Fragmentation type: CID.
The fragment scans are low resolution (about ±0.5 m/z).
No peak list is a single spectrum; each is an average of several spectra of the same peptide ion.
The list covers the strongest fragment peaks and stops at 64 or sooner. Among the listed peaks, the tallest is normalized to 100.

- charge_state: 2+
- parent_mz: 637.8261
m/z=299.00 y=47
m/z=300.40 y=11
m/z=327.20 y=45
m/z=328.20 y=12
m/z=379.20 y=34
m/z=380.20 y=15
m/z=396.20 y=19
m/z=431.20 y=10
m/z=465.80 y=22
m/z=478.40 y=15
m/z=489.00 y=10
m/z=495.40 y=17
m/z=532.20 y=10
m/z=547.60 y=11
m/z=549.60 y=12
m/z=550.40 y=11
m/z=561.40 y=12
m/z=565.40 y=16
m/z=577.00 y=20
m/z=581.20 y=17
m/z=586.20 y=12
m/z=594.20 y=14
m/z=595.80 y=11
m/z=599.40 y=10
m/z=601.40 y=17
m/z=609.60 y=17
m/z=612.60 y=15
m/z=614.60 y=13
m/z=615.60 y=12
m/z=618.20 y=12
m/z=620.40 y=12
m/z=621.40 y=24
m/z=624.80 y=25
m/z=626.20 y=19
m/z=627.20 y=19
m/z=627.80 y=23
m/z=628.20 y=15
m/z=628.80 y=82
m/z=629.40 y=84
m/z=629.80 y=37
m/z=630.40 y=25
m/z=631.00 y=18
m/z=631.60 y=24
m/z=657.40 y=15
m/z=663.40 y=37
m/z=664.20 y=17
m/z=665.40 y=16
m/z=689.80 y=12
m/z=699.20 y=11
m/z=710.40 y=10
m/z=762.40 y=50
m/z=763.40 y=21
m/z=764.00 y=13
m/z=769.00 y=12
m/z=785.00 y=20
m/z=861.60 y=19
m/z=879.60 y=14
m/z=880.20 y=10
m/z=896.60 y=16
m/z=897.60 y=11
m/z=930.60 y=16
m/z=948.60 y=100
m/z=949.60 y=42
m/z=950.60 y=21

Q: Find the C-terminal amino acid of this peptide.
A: Lysine, K.

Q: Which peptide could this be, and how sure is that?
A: YYSVVNAVTMK
Estimated confidence: 99%
Not ruled out: -

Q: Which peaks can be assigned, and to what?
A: 327.20 is b2; 379.20 is y3; 396.20 is b3-H2O; 478.40 is y4; 628.80 is precursor-H2O²⁺; 663.40 is y6; 762.40 is y7; 763.40 is y7 M+1; 861.60 is y8; 896.60 is b8; 897.60 is b8 M+1; 930.60 is y9-H2O; 948.60 is y9; 949.60 is y9 M+1

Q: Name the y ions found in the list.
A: y3, y4, y6, y7, y8 and y9.

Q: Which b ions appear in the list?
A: b2 and b8.

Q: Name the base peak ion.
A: m/z 948.60 is due to y9, that is, the last 9 residues (SVVNAVTMK), charge 1+.